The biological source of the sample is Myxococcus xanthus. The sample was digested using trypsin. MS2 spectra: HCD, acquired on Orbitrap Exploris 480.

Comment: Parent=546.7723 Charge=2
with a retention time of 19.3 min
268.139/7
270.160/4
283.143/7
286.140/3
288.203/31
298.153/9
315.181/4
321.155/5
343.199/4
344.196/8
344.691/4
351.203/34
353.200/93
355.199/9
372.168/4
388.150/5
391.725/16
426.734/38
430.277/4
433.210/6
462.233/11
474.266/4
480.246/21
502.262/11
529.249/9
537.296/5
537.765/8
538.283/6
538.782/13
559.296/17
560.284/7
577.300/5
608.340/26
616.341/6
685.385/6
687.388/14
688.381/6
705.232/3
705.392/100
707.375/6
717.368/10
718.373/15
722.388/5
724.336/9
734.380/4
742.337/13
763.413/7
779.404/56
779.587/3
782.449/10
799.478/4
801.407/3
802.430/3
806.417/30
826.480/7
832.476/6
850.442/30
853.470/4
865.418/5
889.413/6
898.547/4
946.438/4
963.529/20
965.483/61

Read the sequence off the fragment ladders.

The precursor has m/z 546.7723 and charge 2+, which gives a neutral mass of 1091.530 Da.

y fragments, read from the C-terminus, starting with one water and one proton (19.018):
y? 351.203: +332.185 = residues left unassigned
y? 480.246: +129.043 = E
y? 608.340: +128.094 = K
y? 705.392: +97.052 = P
From the final y ion to the whole peptide (MH+): 387.15 = residues left unassigned

For the b series, read from the N-terminus and start from a proton (1.007):
b? 388.150: +387.143 = residues left unassigned
b? 742.337: +354.187 = residues left unassigned
b? 889.413: +147.076 = F
b? 946.438: +57.025 = G
Delta mass, final b ion to full peptide (MH+ minus water): 128.09 = K

That gives [387.143]PKEFGK; these steps do not settle the rest.

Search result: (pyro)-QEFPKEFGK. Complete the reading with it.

387.143 = (pyro)-QEF (calculated 387.143)
Its calculated mass is 1091.529 Da, and the precursor gives 1091.530.

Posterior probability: 99%
Fragment matches: 344.196 y6-H2O 2+, 344.691 y6-NH3 2+, 351.203 y3, 353.200 y6 2+, 355.199 int. PKE, 388.150 b3, 426.734 y7 2+, 462.233 y4-H2O, 480.246 y4, 537.765 precursor-H2O 2+, 608.340 y5, 687.388 y6-H2O, 705.392 y6, 724.336 b6-H2O, 742.337 b6, 889.413 b7, 946.438 b8
Apparently also in the isolation window: KLSFGVGVER/2 at m/z 546.31, with 616.341 y6, 763.413 y7, 850.442 y8, 963.529 y9